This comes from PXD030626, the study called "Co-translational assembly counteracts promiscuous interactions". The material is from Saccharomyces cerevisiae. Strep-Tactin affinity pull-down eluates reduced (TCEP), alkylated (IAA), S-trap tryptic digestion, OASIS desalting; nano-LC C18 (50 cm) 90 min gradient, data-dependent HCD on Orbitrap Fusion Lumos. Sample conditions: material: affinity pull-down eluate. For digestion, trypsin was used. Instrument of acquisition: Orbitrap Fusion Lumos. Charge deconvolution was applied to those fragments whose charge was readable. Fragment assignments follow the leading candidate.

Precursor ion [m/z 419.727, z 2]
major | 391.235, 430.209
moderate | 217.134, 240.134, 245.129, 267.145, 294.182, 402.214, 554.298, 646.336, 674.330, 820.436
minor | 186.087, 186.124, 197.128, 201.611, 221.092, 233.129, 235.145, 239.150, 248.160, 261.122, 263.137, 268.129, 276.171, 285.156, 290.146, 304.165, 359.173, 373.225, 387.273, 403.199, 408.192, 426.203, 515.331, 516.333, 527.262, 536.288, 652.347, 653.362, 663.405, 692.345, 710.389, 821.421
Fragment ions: 186.087 b2, 217.134 int. PF-CO, 233.129 int. YP-CO, 235.145 int. VY-CO, 245.129 int. PF, 261.122 int. YP, 263.137 int. VY, 267.145 b3-H2O, 268.129 b3-NH3, 276.171 y2-H2O, 285.156 b3, 294.182 y2, 373.225 y3-H2O, 391.235 y3, 408.192 int. YPF, 430.209 b4-H2O, 527.262 b5-H2O, 536.288 y4-H2O, 554.298 y4, 653.362 y5, 674.330 b6-H2O, 692.345 b6, 710.389 y6
Sequence: QGVYPFK (confident)
Modified residues: none | Molecular formula: C41H59N9O10 | Calculated mass: 837.4385 Da | Bonds covered: 6 of 6 | From protein: Probable metalloprotease ARX1 (ARX1, Q03862) | Position in protein: 385-391 | Organism: Saccharomyces cerevisiae | Observed mass: 837.439 Da | Stretches of unproven order: none